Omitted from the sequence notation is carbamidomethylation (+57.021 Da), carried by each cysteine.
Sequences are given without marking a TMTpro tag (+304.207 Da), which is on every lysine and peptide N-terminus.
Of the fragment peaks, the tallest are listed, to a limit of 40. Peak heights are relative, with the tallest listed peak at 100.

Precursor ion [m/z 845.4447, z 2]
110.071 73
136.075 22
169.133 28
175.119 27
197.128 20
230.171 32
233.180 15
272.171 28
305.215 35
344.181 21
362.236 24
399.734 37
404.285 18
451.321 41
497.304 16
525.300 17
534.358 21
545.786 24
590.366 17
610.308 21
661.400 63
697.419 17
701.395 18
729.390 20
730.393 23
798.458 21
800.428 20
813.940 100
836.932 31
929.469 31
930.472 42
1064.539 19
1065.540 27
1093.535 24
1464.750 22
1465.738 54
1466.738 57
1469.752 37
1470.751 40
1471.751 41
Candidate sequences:
1) GYGFAEYM[+15.9949]K: near certain
PTMs: oxidation on M8; Molecular formula: C66[13C]14H118N12[15N]4O21S; Calculated monoisotopic mass: 1688.8729 Da; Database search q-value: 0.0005; Source protein: Ribonucleoprotein PTB-binding 1 (RAVER1, Q8IY67); Residues: 174-182; Taxon: Homo sapiens; Neutral mass: 1688.875 Da; Residues the ladder does not order: G3-F4, Y7-M8
Explained peaks: 451.321 (y1); 362.236 (b1); 525.300 (b2); 729.390 (b4); 800.428 (b5); 929.469 (b6); 534.358 (y2-CH4SO); 697.419 (y3-CH4SO); 545.786 (y6-H2O++); 497.304 (a2); 701.395 (a4); 836.932 (parent-NH3++); 136.075 (immonium Y); 305.215 (cleaved tag)

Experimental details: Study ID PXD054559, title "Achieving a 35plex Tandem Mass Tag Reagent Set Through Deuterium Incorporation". The material is from Homo sapiens. Conditions of this sample: material: cells. Protease for the digest: trypsin. Peptide fragmentation: HCD.